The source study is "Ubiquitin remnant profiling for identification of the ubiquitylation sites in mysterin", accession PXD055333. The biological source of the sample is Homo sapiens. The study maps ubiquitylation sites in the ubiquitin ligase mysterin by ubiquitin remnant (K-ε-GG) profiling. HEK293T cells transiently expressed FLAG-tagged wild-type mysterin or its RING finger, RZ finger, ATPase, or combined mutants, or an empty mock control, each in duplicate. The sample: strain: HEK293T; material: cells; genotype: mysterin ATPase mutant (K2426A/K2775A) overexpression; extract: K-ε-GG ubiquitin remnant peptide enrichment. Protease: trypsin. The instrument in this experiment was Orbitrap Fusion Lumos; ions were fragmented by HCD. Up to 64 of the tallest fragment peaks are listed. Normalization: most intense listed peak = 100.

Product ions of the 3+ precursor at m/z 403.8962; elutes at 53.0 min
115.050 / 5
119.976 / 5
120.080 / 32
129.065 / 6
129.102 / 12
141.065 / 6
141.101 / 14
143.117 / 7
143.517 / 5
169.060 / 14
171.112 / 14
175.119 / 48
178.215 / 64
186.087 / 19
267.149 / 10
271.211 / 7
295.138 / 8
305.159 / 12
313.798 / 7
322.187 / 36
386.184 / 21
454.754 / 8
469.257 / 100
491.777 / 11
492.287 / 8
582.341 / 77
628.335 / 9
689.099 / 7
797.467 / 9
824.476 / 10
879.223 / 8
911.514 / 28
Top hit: IGQSK(gg)IFFR (prob. 99%)
Modified residues: a diglycine remnant of ubiquitin on K5
Molecular formula: C56H88N16O14
Bond coverage: 7 of 8
Measured neutral mass: 1208.667 Da
Residues whose order the peaks leave open: I1-G2
Interpreted peaks: 175.119 y1 | 322.187 y2 | 469.257 y3 | 582.341 y4 | 824.476 y5 | 911.514 y6 | 171.112 b2 | 628.335 b5 | 305.159 y2-NH3 | 143.117 a2 | 186.087 int. GQ | 120.080 imm(F)